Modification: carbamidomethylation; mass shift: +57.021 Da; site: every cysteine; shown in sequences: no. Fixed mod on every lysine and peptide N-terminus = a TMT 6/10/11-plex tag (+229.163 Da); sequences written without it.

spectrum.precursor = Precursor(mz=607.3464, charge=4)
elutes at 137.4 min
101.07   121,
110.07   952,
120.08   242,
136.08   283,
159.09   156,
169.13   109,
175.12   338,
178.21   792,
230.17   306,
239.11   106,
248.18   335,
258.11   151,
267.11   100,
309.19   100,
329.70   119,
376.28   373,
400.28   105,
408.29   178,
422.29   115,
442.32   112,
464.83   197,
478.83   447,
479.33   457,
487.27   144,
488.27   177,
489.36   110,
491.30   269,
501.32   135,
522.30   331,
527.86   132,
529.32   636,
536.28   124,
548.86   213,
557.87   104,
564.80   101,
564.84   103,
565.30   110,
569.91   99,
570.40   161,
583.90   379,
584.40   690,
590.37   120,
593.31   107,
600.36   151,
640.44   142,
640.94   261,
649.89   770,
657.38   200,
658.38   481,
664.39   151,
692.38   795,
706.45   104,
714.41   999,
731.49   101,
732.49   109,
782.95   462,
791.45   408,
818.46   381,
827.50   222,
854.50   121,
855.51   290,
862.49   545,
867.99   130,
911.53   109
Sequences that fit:
1) GLEYVAHEGLVTLREELLR, probability 99%
Modified residues: only the fixed ones
Formula: C106[13C]4H181N28[15N]O32
Error: +1.4 ppm
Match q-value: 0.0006
Source protein: Lipopolysaccharide-binding protein (LBP, A0ABI8A2Q5)
Protein positions: 38-56
Organism: Felis catus
Order not fixed by the main ion series: G1-L2, V11-L18
Labelled peaks:
101.07   121 <?>,
110.07   952 <imm H>,
120.08   242 <?>,
136.08   283 <imm Y>,
159.09   156 <?>,
169.13   109 <?>,
175.12   338 <y1>,
178.21   792 <?>,
230.17   306 <intact tag>,
239.11   106 <internal HE-CO>,
248.18   335 <?>,
258.11   151 <?>,
267.11   100 <internal HE>,
309.19   100 <?>,
329.70   119 <?>,
376.28   373 <?>,
400.28   105 <b2>,
408.29   178 <?>,
422.29   115 <?>,
442.32   112 <?>,
464.83   197 <?>,
478.83   447 <?>,
479.33   457 <?>,
487.27   144 <?>,
488.27   177 <?>,
489.36   110 <?>,
491.30   269 <?>,
501.32   135 <a3>,
522.30   331 <y13 3+>,
527.86   132 <?>,
529.32   636 <b3>,
536.28   124 <?>,
548.86   213 <?>,
557.87   104 <?>,
564.80   101 <b8 2+>,
564.84   103 <y9 2+>,
565.30   110 <?>,
569.91   99 <?>,
570.40   161 <?>,
583.90   379 <?>,
584.40   690 <?>,
590.37   120 <?>,
593.31   107 <b9 2+>,
600.36   151 <?>,
640.44   142 <?>,
640.94   261 <?>,
649.89   770 <y11 2+>,
657.38   200 <?>,
658.38   481 <?>,
664.39   151 <a4>,
692.38   795 <b4>,
706.45   104 <?>,
714.41   999 <y12 2+>,
731.49   101 <?>,
732.49   109 <?>,
782.95   462 <y13 2+>,
791.45   408 <b5>,
818.46   381 <y14 2+>,
827.50   222 <?>,
854.50   121 <?>,
855.51   290 <?>,
862.49   545 <b6>,
867.99   130 <y15 2+>,
911.53   109 <y7-NH3>

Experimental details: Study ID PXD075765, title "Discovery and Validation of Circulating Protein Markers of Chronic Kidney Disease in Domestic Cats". In terms of species, the sample is from Felis catus. Digestion: trypsin. Instrument used: Orbitrap Fusion Lumos.